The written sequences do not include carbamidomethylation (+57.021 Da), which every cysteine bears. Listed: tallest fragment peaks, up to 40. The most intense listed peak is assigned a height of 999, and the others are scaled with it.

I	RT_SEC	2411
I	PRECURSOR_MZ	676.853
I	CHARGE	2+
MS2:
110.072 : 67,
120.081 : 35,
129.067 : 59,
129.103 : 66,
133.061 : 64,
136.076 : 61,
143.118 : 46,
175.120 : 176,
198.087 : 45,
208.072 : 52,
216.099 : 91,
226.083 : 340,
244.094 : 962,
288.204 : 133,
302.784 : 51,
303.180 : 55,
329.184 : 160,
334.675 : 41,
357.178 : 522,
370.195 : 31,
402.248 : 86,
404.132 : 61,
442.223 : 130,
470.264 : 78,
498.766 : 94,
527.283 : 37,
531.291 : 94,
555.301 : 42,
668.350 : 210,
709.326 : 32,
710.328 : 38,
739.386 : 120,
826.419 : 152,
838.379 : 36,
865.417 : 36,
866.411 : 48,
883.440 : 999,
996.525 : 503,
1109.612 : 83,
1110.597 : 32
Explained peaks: 110.07 is Imm-H; 175.12 is y1; 216.10 is a2; 226.08 is b2-H2O; 244.09 is b2; 303.18 is y2; 329.18 is a3; 357.18 is b3; 370.20 is y6 2+; 402.25 is y3; 442.22 is y8 2+; 470.26 is b4; 498.77 is y9 2+; 527.28 is b5; 531.29 is y4; 668.35 is y5; 739.39 is y6; 826.42 is y7; 866.41 is y8-NH3; 883.44 is y8; 996.53 is y9; 1109.61 is y10
Peptide: (+27.99)-SQLLGSAHEVQR
Confidence: fairly high, 90%
Explained intensity: 84%; Bonds covered: 10 of 11; Observed mass: 1351.691 Da

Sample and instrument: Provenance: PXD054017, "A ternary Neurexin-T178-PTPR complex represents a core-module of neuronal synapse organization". Species listed for the study: Mus musculus and Rattus norvegicus. Digestion: trypsin. Fragmentation type: HCD.